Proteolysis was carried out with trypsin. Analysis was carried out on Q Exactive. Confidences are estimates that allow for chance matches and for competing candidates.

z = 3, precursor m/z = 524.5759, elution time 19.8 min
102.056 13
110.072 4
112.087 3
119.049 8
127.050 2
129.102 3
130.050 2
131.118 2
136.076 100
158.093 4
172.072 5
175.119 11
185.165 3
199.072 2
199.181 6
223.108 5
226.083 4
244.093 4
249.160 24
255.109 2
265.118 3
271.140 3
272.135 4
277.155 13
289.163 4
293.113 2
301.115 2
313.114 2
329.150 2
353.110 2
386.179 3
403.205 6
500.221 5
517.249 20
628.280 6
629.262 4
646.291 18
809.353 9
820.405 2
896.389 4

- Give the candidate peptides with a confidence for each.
  YLVGNESYENNNR (prob. 0.99)

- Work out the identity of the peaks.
  - 102.056: imm(E)
- 112.087: imm(R-17)
- 136.076: imm(Y)
- 158.093: y1-17
- 172.072: internal GN
- 175.119: y1
- 226.083: internal NE-18
- 244.093: internal NE
- 249.160: a2
- 265.118: internal YE-28
- 271.140: internal VGN
- 272.135: y2-17
- 277.155: b2
- 289.163: y2
- 293.113: internal YE
- 301.115: internal GNE
- 386.179: y3-17
- 403.205: y3
- 500.221: y4-17
- 517.249: y4
- 628.280: y5-18
- 629.262: y5-17
- 646.291: y5
- 809.353: y6
- 896.389: y7

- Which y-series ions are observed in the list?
  y1, y2, y3, y4, y5, y6 and y7.

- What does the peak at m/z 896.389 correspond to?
  The ion at m/z 896.389 is y7, corresponding to the last 7 residues (SYENNNR), charge 1+.

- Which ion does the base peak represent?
  m/z 136.076 is identified as imm(Y), representing the immonium ion of tyrosine.